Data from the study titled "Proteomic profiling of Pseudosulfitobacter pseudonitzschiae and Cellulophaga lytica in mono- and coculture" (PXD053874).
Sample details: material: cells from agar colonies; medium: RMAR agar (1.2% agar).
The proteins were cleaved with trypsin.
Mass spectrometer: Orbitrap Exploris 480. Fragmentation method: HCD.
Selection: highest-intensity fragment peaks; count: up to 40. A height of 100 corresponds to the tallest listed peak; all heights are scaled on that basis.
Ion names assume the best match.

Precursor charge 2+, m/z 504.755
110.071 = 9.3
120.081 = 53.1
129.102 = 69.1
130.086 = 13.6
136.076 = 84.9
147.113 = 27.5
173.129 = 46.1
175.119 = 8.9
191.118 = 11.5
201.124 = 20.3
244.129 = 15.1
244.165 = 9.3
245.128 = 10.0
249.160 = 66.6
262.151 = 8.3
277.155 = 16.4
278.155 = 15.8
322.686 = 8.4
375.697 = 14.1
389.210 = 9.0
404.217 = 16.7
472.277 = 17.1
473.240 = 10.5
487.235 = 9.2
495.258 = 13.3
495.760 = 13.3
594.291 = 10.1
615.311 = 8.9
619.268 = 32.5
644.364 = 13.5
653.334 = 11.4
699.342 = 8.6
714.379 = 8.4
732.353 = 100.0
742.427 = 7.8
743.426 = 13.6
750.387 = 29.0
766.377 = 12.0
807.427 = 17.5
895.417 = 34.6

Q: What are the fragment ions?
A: y(1) +K at 147.11, y(4) +NGA at 389.21, y(6) +DD at 619.27, y(7) +L at 732.35, y(8) +Y at 895.42, b(2) +LY at 277.16, y(1)-H2O at 129.10, y(1)-NH3 at 130.09, y(2)-NH3 at 201.12, a(2) at 249.16, Y immonium at 136.08

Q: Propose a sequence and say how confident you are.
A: LYLDDNGAK 0.99

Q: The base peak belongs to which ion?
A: The ion observed at m/z 732.353 is y(7). It represents the last 7 residues (LDDNGAK), charge 1+.

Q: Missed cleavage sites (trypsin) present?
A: Zero.